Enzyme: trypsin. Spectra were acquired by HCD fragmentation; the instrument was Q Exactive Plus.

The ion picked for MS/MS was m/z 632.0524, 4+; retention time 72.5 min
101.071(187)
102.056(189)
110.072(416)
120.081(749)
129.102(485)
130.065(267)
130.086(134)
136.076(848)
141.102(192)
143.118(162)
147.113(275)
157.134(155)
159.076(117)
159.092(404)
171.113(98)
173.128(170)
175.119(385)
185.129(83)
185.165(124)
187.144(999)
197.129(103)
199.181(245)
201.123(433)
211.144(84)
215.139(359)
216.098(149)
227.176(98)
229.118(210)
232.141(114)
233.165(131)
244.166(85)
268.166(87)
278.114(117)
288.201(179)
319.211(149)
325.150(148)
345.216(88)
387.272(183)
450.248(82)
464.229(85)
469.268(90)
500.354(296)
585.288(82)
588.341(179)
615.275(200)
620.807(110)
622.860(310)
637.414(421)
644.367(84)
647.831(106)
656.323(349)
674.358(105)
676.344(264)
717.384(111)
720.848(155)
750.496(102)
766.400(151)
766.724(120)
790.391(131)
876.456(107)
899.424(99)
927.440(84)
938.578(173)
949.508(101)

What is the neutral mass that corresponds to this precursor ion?
A neutral mass of 2524.180 Da follows from (m/z − 1.00728) × 4.

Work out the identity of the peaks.
y1 +R (175.119), y4 +GFA (450.248), y6 +PE (676.344), y7 +N (790.391), y8 +H (927.440), y8^2+ (464.229), y10^2+ +LE (585.288), y11^2+ +A (620.807), y12^2+ +A (656.323), y13^2+ +E (720.848), b7 (899.424), a1 (101.071), imm. E (102.056), imm. H (110.072), imm. F (120.081), imm. W (159.092)

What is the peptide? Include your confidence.
QK[+114.0429]GIDENWEAALEHNPEGFAR (0.99)

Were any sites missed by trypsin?
There are none.

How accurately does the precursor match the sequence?
Error in ppm: +2.9 (calculated m/z 632.0506).

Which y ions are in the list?
y1, y4, y6, y7, y8, y10, y11, y12 and y13.

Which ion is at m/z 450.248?
The annotation at m/z 450.248 is y4, which stands for the last 4 residues (GFAR), charge 1+.